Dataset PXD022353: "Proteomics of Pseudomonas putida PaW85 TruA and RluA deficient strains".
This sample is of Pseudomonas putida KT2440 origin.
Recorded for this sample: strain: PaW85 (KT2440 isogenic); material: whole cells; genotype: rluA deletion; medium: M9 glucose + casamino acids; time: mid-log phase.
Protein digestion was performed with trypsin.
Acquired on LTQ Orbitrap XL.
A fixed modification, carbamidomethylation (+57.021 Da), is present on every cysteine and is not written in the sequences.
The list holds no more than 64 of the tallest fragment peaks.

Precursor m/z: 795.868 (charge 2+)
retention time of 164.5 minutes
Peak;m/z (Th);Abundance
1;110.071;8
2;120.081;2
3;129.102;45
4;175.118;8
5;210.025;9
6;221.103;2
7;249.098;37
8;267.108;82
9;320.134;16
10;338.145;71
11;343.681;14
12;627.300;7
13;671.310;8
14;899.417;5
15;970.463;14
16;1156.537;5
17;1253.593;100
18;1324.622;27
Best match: EHAPWALDEYGFR (prob. 0.99)
Calculated mass: 1589.7263 Da; Source protein: 3-isopropylmalate dehydratase small subunit (leuD, Q88LE7); Species: Pseudomonas putida; Residues whose order the peaks leave open: E1-H2, L7-D8, E9-F12
Interpreted peaks: 110.071 (H immonium), 120.081 (F immonium), 175.118 (y1), 249.098 (b2-H2O), 267.108 (b2), 320.134 (b3-H2O), 338.145 (b3), 627.300 (y10^2+), 671.310 (y5), 899.417 (y7), 970.463 (y8), 1156.537 (y9), 1253.593 (y10), 1324.622 (y11)